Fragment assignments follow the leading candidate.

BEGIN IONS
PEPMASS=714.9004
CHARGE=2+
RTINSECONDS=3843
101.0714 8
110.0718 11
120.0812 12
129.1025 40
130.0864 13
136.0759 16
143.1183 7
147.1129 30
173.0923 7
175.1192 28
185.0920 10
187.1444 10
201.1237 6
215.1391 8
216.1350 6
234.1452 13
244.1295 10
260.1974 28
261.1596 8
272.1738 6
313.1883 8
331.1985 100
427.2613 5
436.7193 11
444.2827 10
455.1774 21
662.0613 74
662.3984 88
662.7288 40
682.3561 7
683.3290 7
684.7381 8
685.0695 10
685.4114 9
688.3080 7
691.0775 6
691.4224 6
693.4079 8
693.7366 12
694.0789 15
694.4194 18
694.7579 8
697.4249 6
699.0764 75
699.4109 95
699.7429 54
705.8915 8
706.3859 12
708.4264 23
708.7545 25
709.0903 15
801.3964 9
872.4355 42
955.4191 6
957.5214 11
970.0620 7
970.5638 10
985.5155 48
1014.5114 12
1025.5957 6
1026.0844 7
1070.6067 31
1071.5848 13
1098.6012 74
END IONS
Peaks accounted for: 147.11 y1 +K; 234.15 y2 +S; 331.20 y3 +P; 444.28 y4 +I; 688.31 b5; 801.40 b6 +I; 872.44 b7 +A; 436.72 b7++; 985.52 b8 +I; 1098.60 b9 +I; 129.10 y1-H2O; 130.09 y1-NH3; 216.14 y2-H2O; 313.19 y3-H2O; 957.52 a8; 1070.61 a9; 705.89 prec-H2O++; 706.39 prec-NH3++
Best hit: RVC[Propionamide]EEIAIIPSK (prob. 0.55)
Observed mass: 1427.786 Da

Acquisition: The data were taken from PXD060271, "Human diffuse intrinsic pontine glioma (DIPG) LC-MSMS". Species: Homo sapiens. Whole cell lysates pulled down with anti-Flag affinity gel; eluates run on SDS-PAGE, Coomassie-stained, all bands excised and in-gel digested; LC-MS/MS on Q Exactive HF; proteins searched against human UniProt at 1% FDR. Sample details: material: cells; extract: anti-Flag immunoprecipitation. Digestion was done with trypsin. Instrument used: Q Exactive HF. Fragmentation used: HCD.